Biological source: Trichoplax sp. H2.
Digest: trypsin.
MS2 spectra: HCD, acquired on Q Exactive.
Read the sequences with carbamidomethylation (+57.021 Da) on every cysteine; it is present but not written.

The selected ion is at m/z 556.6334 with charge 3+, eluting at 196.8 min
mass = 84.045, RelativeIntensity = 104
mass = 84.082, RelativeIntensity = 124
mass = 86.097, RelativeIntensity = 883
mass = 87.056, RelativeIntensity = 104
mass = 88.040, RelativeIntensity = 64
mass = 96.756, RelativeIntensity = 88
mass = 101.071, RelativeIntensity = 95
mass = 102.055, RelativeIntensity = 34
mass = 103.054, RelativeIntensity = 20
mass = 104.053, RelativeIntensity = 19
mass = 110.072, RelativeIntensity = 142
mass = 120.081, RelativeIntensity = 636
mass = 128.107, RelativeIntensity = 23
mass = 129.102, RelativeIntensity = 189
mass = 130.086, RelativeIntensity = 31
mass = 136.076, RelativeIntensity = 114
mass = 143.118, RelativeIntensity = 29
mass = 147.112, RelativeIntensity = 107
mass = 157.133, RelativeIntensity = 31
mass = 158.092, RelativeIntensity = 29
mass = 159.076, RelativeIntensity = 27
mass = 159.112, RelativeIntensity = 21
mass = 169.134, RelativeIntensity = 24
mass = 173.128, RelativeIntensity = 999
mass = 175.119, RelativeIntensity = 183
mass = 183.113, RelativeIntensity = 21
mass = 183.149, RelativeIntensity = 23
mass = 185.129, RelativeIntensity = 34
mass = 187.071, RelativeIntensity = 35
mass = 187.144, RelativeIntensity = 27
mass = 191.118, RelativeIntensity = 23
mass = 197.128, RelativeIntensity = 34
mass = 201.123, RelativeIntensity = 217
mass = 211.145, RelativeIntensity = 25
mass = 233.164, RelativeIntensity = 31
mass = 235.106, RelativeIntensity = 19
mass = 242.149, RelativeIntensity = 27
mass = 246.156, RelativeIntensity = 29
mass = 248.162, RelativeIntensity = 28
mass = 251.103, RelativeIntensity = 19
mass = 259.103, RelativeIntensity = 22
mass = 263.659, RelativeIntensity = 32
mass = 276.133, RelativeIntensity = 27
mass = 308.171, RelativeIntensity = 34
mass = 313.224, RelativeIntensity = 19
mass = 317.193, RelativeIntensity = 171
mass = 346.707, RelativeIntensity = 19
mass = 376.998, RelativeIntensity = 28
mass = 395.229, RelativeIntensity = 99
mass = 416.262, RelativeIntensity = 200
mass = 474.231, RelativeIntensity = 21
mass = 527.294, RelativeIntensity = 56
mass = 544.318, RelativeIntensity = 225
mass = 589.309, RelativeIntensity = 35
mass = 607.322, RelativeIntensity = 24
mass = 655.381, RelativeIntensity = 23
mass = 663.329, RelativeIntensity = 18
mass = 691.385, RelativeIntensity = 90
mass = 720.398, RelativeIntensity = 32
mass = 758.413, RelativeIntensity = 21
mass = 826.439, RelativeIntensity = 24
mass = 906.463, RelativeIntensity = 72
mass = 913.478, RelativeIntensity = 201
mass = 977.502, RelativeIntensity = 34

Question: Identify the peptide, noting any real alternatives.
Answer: {"GIHPTTIADAFQVAAR": "99%"}

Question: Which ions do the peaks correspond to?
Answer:
y1: 175.12
y2: 246.16
y3: 317.19
y4: 416.26
y5: 544.32
y6: 691.39
b3: 308.17
b6: 607.32
b7: 720.40
b9: 906.46
b10: 977.50
y1-NH3: 158.09
y5-NH3: 527.29
b6-H2O: 589.31
a2: 143.12
internal IA-CO: 157.13
internal AD-CO: 159.08
internal IA: 185.13
internal AD: 187.07
internal VAA: 242.15
internal FQ: 276.13
immonium Q-NH3: 84.05
immonium L/I: 86.10
immonium D: 88.04
immonium Q: 101.07
immonium H: 110.07
immonium F: 120.08
Probable second peptide in the scan: SLSGNFLFTK (2+), giving y1 147.11, b2 201.12, y2 248.16, y3 395.23, y5 655.38, y7 826.44, y8 913.48